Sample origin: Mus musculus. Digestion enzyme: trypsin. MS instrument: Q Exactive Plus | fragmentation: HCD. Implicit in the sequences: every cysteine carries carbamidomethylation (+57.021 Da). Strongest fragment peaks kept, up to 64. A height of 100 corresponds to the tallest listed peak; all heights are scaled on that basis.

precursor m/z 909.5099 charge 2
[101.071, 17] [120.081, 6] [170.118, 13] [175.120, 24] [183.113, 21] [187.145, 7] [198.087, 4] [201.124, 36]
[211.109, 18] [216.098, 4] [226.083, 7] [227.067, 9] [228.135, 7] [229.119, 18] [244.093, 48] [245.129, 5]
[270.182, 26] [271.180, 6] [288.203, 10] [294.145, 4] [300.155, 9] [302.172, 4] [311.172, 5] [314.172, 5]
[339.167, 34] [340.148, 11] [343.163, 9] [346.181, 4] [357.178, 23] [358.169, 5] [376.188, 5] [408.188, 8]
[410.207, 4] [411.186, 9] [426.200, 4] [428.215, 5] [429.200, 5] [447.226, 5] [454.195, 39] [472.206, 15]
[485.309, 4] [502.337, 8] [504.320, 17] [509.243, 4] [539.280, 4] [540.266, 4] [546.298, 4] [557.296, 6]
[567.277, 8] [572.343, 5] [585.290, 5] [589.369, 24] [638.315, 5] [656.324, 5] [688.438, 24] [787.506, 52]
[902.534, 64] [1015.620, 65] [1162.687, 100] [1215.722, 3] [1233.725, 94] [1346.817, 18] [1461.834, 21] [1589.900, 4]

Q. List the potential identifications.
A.
- EVQDLAFLDVVSK(+86.04)LR (prob. 0.90)

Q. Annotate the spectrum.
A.
mz,ion
175.120,y_1+
288.203,y_2+
502.337,y_3+
589.369,y_4+
688.438,y_5+
787.506,y_6+
902.534,y_7+
1015.620,y_8+
1162.687,y_9+
1233.725,y_10+
1346.817,y_11+
1461.834,y_12+
1589.900,y_13+
229.119,b_2+
357.178,b_3+
472.206,b_4+
585.290,b_5+
656.324,b_6+
271.180,y_2-NH3+
485.309,y_3-NH3+
572.343,y_4-NH3+
1215.722,y_10-H2O+
211.109,b_2-H2O+
339.167,b_3-H2O+
340.148,b_3-NH3+
454.195,b_4-H2O+
567.277,b_5-H2O+
638.315,b_6-H2O+
201.124,a_2+
557.296,a_5+
216.098,QD-CO internal
228.135,VQ internal
244.093,QD internal
300.155,DLA internal
302.172,SK(+86.04) internal
314.172,DVV internal
343.163,VQD internal
376.188,FLD internal
428.215,QDLA internal
447.226,DLAF internal
101.071,imm. Q
120.081,imm. F

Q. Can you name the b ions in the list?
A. b2, b3, b4, b5 and b6.